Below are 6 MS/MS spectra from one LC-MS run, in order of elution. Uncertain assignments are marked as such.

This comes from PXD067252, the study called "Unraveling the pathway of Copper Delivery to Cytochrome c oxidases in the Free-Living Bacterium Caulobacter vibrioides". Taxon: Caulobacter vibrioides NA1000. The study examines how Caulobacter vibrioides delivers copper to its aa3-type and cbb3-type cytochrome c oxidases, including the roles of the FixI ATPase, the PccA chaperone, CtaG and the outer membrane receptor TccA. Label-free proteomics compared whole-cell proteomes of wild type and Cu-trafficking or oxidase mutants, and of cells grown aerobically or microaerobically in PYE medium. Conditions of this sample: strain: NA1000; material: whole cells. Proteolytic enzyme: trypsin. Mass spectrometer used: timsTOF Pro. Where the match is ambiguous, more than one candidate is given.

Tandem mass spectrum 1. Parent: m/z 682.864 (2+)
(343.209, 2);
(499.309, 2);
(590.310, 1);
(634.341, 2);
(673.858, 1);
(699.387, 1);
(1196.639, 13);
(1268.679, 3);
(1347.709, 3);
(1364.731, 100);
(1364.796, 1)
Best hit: PAPTAVEAERPAR
ID confidence: very likely
Next best: none found
Taxon: Caulobacter vibrioides
Cleavage: one end was not made by the enzyme
What each peak is: 343.21 -> y3, 499.31 -> y4, 590.31 -> y11-NH3++, 634.34 -> y12++, 673.86 -> precursor-H2O++, 699.39 -> y6, 1196.64 -> y11, 1364.73 -> precursor

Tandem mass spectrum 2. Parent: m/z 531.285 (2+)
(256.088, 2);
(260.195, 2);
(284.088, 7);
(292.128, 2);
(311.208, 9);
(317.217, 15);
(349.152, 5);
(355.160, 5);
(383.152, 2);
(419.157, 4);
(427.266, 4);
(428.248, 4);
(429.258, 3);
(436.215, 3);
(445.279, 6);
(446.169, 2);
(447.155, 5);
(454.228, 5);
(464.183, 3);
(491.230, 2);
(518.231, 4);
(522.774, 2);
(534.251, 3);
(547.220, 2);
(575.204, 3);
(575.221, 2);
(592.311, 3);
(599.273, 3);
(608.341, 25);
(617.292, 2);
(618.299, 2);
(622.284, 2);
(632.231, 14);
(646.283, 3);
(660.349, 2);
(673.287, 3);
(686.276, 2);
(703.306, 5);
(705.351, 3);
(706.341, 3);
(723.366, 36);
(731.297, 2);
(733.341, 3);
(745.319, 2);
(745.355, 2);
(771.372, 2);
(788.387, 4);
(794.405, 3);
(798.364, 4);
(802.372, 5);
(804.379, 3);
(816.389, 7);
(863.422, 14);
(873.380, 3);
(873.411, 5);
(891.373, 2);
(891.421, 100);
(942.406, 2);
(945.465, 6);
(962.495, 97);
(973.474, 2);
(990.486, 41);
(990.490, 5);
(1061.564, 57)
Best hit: VVS[Dehydrated]ADYQGLK
ID confidence: very likely
Next best: none found
Taxon: Caulobacter vibrioides
What each peak is: 260.20 -> y2, 292.13 -> internal-YQ, 317.22 -> y3, 349.15 -> internal-YQG, 355.16 -> internal-VS[Dehydrated]AD, 419.16 -> internal-S[Dehydrated]ADY, 427.27 -> y4-H2O, 428.25 -> y4-NH3, 436.22 -> b5-H2O, 445.28 -> y4, 454.23 -> b5, 522.77 -> precursor-NH3++, 599.27 -> b6-H2O, 608.34 -> y5, 617.29 -> b6, 705.35 -> y6-H2O, 706.34 -> y6-NH3, 723.37 -> y6, 745.36 -> b7, 794.41 -> y7, 802.37 -> b8, 863.42 -> y8, 945.47 -> y9-NH3, 962.50 -> y9, 1061.56 -> precursor

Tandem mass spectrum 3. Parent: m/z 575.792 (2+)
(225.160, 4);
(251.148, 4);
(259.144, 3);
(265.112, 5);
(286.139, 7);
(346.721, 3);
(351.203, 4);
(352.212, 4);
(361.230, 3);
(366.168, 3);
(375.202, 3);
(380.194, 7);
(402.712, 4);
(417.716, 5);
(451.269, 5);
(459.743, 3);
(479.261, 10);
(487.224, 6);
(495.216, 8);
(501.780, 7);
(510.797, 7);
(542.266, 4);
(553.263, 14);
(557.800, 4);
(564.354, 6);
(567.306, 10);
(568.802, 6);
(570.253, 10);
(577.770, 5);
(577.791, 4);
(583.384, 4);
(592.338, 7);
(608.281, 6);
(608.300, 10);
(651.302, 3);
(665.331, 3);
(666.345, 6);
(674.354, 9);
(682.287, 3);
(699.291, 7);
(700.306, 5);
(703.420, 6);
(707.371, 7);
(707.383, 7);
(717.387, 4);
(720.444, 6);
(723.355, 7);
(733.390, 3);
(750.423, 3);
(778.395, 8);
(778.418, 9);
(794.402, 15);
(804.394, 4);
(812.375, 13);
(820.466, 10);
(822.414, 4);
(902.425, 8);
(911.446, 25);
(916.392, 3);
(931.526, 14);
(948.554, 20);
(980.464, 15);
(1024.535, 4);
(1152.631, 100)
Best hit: VADAAGLSN[Deamidated]GFK
ID confidence: very likely
Next best: none found
Taxon: Caulobacter vibrioides
What each peak is: 286.14 -> b3, 351.20 -> y3, 553.26 -> y5, 666.35 -> y6, 723.36 -> y7, 794.40 -> y8, 980.46 -> y10

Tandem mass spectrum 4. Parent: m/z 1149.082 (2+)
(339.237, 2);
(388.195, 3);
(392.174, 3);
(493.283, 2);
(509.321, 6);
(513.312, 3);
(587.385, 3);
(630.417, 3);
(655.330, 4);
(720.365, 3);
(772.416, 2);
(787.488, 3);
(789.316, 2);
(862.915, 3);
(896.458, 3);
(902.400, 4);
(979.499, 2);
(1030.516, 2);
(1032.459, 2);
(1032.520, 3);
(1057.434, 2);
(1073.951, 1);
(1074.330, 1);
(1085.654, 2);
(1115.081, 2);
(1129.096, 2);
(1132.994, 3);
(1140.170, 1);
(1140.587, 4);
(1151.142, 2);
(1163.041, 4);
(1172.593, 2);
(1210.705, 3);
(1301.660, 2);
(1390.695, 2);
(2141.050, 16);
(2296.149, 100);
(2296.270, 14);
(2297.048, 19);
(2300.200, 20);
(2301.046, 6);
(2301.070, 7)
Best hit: GVPLAAPNEGAFAASNGC[Carbamidomethyl]VAIGPR as its M+1 isotope
ID confidence: toss-up
Next best: GVPLAAPN[Deamidated]EGAFAASNGC[Carbamidomethyl]VAIGPR, long shot
Deamidation and a 13C precursor both add about 1 Da.
What each peak is (first sequence): 513.31 -> y5, 772.42 -> y7, 1030.52 -> y10, 1172.59 -> y12, 1301.66 -> y13-H2O, 1390.70 -> y14, 2296.15 -> precursor

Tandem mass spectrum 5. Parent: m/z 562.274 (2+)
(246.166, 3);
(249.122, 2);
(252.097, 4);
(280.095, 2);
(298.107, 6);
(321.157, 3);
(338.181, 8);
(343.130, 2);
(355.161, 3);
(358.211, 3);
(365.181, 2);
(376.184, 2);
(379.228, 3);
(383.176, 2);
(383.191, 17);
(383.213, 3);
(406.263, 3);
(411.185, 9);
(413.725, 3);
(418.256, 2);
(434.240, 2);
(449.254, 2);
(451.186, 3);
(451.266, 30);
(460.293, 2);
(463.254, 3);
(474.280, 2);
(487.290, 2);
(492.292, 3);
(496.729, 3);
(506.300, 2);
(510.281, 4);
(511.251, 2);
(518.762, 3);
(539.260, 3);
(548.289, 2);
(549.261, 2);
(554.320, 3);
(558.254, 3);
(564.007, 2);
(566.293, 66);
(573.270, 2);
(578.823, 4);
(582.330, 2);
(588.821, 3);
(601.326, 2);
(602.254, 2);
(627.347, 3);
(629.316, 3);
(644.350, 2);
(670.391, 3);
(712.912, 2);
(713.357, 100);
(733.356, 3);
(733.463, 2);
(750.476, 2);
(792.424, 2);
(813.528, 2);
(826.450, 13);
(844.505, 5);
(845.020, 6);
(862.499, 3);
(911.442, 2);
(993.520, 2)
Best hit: [Glu->pyro-Glu]-EDALFDIYR
ID confidence: likely
Next best: none found
What each peak is: 280.10 -> b3-H2O, 298.11 -> b3, 321.16 -> y2-NH3, 338.18 -> y2, 376.18 -> internal-LFD, 383.19 -> a4, 411.19 -> b4, 413.73 -> y6++, 434.24 -> y3-NH3, 451.27 -> y3, 548.29 -> y4-H2O, 549.26 -> y4-NH3, 558.25 -> b5, 566.29 -> y4, 713.36 -> y5, 826.45 -> y6

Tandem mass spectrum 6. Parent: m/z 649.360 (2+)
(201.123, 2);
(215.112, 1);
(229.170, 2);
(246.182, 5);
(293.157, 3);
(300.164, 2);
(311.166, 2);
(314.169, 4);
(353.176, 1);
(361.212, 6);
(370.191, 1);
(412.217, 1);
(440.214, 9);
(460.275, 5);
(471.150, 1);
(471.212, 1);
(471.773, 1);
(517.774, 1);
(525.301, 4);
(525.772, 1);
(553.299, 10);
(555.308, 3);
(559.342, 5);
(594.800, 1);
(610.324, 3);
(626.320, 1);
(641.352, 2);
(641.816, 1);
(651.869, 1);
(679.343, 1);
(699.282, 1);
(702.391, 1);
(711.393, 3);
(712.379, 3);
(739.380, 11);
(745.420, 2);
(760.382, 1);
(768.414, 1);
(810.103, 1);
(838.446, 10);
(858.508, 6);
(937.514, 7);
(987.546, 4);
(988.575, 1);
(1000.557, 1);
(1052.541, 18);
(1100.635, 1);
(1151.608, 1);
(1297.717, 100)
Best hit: QS[Dehydrated]LELWVVDVK
ID confidence: very likely
Next best: none found
Taxon: Caulobacter vibrioides
What each peak is: 246.18 -> y2, 293.16 -> b3-H2O, 311.17 -> b3, 314.17 -> internal-VVD, 361.21 -> y3, 412.22 -> a4, 440.21 -> b4, 460.28 -> y4, 525.30 -> a5, 553.30 -> b5, 559.34 -> y5, 739.38 -> b6, 745.42 -> y6, 838.45 -> b7, 858.51 -> y7, 937.51 -> b8, 987.55 -> y8, 1052.54 -> b9, 1100.64 -> y9, 1151.61 -> b10, 1297.72 -> precursor